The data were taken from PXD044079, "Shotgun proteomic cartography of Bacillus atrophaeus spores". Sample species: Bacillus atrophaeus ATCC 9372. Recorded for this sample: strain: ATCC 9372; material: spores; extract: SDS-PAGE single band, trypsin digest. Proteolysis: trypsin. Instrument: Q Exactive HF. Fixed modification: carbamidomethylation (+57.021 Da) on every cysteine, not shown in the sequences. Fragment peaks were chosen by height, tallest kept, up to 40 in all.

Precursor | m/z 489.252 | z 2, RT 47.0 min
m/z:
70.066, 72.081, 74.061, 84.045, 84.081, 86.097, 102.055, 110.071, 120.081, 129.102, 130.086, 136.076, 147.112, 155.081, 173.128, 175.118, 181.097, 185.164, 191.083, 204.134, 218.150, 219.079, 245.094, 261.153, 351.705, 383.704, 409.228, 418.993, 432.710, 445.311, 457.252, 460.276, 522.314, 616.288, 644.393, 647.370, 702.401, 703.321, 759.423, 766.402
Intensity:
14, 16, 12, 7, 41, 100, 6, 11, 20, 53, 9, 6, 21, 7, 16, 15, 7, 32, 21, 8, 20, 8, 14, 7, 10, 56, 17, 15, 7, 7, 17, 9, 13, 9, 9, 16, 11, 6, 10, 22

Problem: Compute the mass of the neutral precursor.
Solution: Neutral mass: 976.489 Da; formula: (m/z − 1.00728) × 2.

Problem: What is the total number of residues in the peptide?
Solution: Residues: 9.

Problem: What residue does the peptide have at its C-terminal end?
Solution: Lysine [K].

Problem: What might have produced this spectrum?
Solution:
  M(ox)ADAILEAK, 0.99

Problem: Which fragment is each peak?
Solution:
147.112 y1
218.150 y2
460.276 y4
644.393 y6
759.423 y7
219.079 b2
129.102 y1-H2O
130.086 y1-NH3
155.081 b2-CH4SO
191.083 a2
457.252 prec-CH4SO++
84.045 immonium E-H2O
84.081 immonium K-NH3
86.097 immonium L/I
102.055 immonium E

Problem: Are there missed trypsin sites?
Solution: The peptide contains none.